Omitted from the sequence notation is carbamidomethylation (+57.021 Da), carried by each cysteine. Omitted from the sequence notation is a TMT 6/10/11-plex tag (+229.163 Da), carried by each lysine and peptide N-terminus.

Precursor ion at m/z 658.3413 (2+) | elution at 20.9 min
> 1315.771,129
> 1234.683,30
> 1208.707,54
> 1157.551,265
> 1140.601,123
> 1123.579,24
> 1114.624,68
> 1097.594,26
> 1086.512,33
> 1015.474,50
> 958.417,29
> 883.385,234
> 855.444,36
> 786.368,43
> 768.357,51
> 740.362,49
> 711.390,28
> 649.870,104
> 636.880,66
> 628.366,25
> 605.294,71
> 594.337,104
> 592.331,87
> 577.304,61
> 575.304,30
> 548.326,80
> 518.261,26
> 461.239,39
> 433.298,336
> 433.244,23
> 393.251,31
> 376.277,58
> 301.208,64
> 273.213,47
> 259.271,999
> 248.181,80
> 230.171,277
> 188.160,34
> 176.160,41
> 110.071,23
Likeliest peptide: ACGSYN[Deamidated]GK
Chance of being right: 0.99
PTMs: deamidation on N6 | Chemical formula: C50[13C]8H92N12[15N]2O18S | Monoisotopic mass: 1314.6644 Da | Precursor error: +2.8 ppm | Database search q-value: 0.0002 | From protein: Large ribosomal subunit protein bL32 (rpmF, O34687) | Residues whose order the peaks leave open: none
Interpreted peaks:
intact tag 230.171
a1 273.213
b1 301.208
y1 376.277
a2 433.244
y2 433.298
b2 461.239
b3 518.261
y3 548.326
b4 605.294
y4 711.390
a5 740.362
b5 768.357
y6 855.444
b6 883.385
y7 1015.474

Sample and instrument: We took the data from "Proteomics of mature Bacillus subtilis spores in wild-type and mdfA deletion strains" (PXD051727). Organism: Bacillus subtilis PY79. Recorded for this sample: strain: PY79; material: mature spores; extract: high pH reversed-phase peptide fraction; fraction: 3. The proteins underwent trypsin digestion. Instrument: Orbitrap Fusion.